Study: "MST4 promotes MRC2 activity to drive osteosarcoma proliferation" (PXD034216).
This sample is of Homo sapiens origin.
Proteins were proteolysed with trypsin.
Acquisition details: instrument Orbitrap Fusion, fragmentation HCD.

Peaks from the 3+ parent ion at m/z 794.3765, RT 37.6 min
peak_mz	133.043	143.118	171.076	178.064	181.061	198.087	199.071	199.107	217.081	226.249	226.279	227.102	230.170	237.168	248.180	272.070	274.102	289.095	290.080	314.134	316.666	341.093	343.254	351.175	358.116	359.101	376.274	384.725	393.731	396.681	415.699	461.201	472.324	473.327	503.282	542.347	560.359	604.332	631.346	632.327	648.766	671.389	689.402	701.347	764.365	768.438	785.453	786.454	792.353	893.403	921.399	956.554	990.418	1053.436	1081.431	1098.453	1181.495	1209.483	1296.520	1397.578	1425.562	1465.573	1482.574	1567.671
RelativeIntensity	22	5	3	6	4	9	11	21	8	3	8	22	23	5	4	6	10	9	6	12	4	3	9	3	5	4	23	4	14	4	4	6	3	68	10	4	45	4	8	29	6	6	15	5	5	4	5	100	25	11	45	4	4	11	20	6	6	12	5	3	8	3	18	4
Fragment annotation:
376.27,y1
473.33,y2
237.17,y2++
560.36,y3
689.40,y4
786.45,y5
393.73,y5++
956.55,y7
343.25,b1
503.28,b2
632.33,b3
792.35,b4
921.40,b5
1081.43,b6
1209.48,b7
1296.52,b8
1425.56,b9
1482.57,b10
542.35,y3-H2O
671.39,y4-H2O
768.44,y5-H2O
384.73,y5-H2O++
604.33,a3
764.37,a4
893.40,a5
1053.44,a6
1181.50,a7
199.07,internal-SE-H2O
199.11,internal-PE-CO
217.08,internal-SE
227.10,internal-PE
272.07,internal-C[Carbamidomethyl]E-H2O
274.10,internal-SEG
289.10,internal-C[Carbamidomethyl]Q
290.08,internal-C[Carbamidomethyl]E
314.13,internal-PES
133.04,C(cam) immonium
230.17,tag ion
Potential peptides:
#1 [TMT6plex]-IC[Carbamidomethyl]EC[Carbamidomethyl]EC[Carbamidomethyl]QSEGIPESPK[TMT6plex] - confident, 99%
Formula: C92[13C]8H163N23[15N]2O35S3
Theoretical neutral mass: 2380.1115 Da
Mass error: -1.6 ppm
Intensity explained: 84%
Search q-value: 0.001
Protein match: Integrin beta-1 (ITGB1, P05556)
Protein's organism: Homo sapiens
Measured neutral mass: 2380.108 Da